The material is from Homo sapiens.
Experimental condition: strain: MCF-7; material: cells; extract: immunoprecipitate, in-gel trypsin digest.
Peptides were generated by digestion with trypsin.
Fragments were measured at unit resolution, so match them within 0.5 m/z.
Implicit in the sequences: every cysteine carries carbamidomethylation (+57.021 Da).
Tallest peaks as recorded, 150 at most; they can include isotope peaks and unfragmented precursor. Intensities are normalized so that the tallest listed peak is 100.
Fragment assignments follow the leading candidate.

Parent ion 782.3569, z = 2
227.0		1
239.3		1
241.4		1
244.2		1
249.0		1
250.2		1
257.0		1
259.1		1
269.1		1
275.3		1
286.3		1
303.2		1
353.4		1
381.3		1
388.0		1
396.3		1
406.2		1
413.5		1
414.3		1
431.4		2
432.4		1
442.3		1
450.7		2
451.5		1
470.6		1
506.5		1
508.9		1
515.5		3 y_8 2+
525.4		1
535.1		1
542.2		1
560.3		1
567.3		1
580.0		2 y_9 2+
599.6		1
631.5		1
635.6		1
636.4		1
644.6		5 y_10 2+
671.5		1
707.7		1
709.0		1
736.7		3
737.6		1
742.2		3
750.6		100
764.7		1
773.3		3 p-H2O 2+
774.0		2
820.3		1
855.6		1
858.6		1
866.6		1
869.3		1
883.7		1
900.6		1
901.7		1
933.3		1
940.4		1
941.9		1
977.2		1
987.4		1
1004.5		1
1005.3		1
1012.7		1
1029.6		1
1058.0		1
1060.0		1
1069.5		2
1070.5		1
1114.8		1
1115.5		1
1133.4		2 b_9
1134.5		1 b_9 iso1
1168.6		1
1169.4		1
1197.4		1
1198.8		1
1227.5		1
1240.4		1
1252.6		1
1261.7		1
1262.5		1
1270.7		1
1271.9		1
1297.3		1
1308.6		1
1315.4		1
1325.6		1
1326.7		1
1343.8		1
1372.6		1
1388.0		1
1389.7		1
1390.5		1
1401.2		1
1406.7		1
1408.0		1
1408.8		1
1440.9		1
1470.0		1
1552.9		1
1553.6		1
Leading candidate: M(+15.99)EEEERLAEQQR
P(correct): 90%
Formula: C61H102N20O26S
Explained intensity: 11%
From protein: Plectin (PLEC, Q15149)
Location: 1481-1492
Protein's organism: Homo sapiens
Residues the ladder does not order: M1-E2, E5-E9, Q10-R12